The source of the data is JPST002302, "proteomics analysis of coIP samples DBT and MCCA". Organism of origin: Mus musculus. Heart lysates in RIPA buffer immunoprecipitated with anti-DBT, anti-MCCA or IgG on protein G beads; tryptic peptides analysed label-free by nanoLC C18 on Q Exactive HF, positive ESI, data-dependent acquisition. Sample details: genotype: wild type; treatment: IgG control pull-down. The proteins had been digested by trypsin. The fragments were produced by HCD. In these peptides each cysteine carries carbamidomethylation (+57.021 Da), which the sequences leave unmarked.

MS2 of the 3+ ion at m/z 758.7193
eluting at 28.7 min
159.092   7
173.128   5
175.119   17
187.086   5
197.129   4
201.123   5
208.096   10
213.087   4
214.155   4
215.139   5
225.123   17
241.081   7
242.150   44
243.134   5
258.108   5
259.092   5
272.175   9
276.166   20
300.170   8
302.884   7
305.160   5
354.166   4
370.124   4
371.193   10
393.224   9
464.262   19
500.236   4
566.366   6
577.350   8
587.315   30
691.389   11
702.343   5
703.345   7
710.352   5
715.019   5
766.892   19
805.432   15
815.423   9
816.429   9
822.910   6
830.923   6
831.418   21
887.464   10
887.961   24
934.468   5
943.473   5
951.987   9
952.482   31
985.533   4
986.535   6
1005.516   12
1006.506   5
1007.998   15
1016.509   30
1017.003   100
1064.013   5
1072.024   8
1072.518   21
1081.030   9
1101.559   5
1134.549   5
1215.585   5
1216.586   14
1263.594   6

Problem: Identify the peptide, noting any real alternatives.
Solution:
- LQEEIQ[Deamidated]LREEAENNLAAFR: 0.95

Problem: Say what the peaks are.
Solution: [(1017.00, "y17 2+"), (242.15, "b2"), (952.48, "y16 2+"), (887.96, "y15 2+"), (831.42, "y14 2+"), (1072.52, "y18-NH3 2+"), (464.26, "y4"), (766.89, "y13 2+"), (225.12, "b2-NH3"), (175.12, "y1"), (805.43, "y7"), (1008.00, "y17-H2O 2+"), (1005.52, "y9"), (691.39, "y6"), (371.19, "b3"), (1081.03, "y18 2+"), (393.22, "y3"), (1072.02, "y18-H2O 2+"), (577.35, "y5"), (241.08, "internal-EE-H2O"), (822.91, "y14-NH3 2+"), (1263.59, "y11"), (934.47, "y8"), (1134.55, "y10"), (710.35, "y12 2+"), (943.47, "y16-H2O 2+"), (258.11, "internal-QE"), (243.13, "internal-EI"), (259.09, "internal-EE"), (215.14, "internal-EI-CO"), (305.16, "y2-NH3"), (354.17, "b3-NH3"), (214.16, "a2"), (500.24, "b4")]

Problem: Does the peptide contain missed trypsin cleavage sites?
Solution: 1 (after R8).

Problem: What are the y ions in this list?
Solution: y1, y3, y4, y5, y6, y7, y8, y9, y10, y11, y12, y13, y14, y15, y16, y17 and y18.

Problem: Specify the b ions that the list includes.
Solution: b2, b3 and b4.

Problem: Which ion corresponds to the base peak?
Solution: The signal at m/z 1017.003 corresponds to y17 2+, namely the last 17 residues (EEIQLREEAENNLAAFR), charge 2+.